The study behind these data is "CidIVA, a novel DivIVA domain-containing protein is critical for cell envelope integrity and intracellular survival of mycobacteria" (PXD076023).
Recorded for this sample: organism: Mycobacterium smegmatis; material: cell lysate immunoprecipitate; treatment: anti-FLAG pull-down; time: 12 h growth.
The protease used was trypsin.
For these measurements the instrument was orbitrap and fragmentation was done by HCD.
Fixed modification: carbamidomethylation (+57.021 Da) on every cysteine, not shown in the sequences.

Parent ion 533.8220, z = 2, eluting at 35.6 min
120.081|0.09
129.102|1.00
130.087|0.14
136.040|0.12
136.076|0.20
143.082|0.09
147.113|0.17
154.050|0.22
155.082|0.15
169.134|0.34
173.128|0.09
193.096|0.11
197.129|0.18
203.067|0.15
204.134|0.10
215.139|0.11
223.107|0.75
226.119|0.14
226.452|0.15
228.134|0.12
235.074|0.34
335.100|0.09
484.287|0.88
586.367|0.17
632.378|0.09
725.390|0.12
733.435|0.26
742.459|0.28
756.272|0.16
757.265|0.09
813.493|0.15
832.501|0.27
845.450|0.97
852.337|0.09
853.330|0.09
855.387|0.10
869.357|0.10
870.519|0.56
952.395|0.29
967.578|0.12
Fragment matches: 586.37 y5; 742.46 y7 +GV; 813.49 y8 +A; 870.52 y9 +G; 967.58 y10 +P; 484.29 y10++; 197.13 b2 +VP; 169.13 a2; 226.12 int(PGA); 228.13 int(AGV)
Best hit: VPGAGVINALR, probability 99%
Modifications: none
Matched intensity: 30%
Bonds covered: 5 of 10
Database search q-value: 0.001
Observed mass: 1065.629 Da